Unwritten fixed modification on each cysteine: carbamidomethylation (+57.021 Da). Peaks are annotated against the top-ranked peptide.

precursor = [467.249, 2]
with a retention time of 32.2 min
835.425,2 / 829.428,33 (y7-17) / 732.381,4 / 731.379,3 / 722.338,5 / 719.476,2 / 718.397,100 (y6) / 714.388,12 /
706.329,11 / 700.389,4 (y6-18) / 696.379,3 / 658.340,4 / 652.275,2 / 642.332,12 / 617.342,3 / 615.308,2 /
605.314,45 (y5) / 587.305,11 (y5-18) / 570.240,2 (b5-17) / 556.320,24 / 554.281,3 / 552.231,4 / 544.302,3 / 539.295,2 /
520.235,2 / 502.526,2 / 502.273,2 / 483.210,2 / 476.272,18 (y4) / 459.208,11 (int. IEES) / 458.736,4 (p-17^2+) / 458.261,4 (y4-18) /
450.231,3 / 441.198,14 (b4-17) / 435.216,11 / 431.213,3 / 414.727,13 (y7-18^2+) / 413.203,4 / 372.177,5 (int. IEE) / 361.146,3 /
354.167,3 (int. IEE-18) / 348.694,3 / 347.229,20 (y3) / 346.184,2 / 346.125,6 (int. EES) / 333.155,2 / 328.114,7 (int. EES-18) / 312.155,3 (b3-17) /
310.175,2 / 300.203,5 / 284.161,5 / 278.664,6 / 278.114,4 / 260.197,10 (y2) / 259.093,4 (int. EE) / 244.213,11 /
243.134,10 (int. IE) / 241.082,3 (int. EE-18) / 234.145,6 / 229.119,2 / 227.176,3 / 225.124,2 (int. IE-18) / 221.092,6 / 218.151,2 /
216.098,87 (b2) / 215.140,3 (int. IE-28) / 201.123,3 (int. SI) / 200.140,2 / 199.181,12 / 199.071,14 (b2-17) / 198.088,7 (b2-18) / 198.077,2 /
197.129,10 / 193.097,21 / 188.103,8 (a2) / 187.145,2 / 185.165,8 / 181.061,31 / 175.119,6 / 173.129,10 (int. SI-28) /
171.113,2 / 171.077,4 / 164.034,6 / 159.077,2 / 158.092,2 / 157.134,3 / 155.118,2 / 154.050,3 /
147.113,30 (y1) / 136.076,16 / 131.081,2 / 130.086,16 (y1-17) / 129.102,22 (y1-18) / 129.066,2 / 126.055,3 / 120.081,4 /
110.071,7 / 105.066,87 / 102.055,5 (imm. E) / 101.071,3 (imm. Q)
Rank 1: SQIEESIK [99%]
Modified residues: none; Molecular formula: C39H68N10O16; Calculated mass: 932.4815 Da; Explained intensity: 56%; Cleavages seen: 6 of 7; Protein match: Filopodin, putative (EHI_167130, C4LYB3); Protein positions: 1027-1034; Protein's organism: Entamoeba histolytica; Residues whose order the peaks leave open: S1-Q2

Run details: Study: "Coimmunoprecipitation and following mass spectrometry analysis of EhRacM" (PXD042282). The analysed material came from Entamoeba histolytica HM-1:IMSS. Experimental condition: strain: HM-1:IMSS; material: trophozoites; genotype: empty vector (pEhEx-HA mock); treatment: DSP crosslinking; medium: BIS medium; extract: anti-HA co-immunoprecipitation eluate. Enzyme used for proteolysis: trypsin. Mass spectrometer used: Orbitrap Fusion Lumos.